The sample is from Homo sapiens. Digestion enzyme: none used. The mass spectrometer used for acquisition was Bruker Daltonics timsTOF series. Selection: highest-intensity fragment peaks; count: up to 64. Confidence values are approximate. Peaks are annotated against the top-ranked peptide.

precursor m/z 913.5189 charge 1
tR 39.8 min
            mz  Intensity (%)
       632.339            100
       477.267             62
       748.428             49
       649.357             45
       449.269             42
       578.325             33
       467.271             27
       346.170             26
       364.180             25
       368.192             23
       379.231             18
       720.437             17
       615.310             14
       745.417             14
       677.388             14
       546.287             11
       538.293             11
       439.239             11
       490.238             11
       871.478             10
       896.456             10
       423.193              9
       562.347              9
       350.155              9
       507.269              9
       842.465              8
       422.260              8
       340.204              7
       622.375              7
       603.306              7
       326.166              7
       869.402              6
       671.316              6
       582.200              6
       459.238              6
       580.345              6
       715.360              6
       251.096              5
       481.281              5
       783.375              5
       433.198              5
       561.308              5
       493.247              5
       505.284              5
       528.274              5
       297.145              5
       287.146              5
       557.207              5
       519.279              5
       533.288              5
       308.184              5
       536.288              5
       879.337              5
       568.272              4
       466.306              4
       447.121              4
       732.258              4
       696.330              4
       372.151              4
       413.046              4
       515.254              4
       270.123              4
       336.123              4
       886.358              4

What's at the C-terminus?
F = phenylalanine.

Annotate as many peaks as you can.
368.192,int. PAQA
379.231,b4
578.325,b6
615.310,y6-NH3
632.339,y6
649.357,b7
720.437,a8
745.417,y7
748.428,b8
842.465,y8

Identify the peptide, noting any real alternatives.
APLPAQAVF
Estimated confidence: very likely, 90%

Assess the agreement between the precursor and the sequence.
Theoretical m/z 913.5142; mass error +5.2 ppm.